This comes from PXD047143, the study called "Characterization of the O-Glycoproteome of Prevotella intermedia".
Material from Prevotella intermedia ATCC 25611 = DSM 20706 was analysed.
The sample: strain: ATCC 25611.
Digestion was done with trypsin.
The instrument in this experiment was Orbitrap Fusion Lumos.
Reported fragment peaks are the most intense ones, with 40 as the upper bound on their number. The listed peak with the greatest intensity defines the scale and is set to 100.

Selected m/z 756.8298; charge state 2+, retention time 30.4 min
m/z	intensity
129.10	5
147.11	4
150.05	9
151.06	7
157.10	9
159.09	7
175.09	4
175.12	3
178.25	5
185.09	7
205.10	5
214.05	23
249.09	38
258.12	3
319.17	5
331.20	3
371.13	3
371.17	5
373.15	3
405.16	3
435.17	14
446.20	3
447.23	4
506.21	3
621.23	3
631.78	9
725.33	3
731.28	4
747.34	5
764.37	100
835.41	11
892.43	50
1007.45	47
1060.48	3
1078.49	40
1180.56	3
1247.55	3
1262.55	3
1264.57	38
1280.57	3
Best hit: TM(ox)WADGAPGYQSGR
Chance of being right: 0.99
Could also be: none
Chemical formula: C64H93N19O22S
Calculated monoisotopic mass: 1511.6463 Da
Error: -0.8 ppm
Share of listed intensity explained: 80%
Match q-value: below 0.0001
Order not fixed by the main ion series: T1-M2, P8-Y10, S12-G13
Labelled peaks: 175.12 (y1), 319.17 (y3), 447.23 (y4), 764.37 (y7), 835.41 (y8), 892.43 (y9), 1007.45 (y10), 1078.49 (y11), 1264.57 (y12), 249.09 (b2), 435.17 (b3), 506.21 (b4), 621.23 (b5), 747.34 (y7-NH3), 1060.48 (y11-H2O), 1247.55 (y12-NH3), 185.09 (b2-CH4SO), 371.17 (b3-CH4SO), 731.28 (b7-H2O), 258.12 (int(WA)), 373.15 (int(WAD)), 405.16 (int(M(ox)WA)), 446.20 (int(PGYQ)), 159.09 (Imm-W)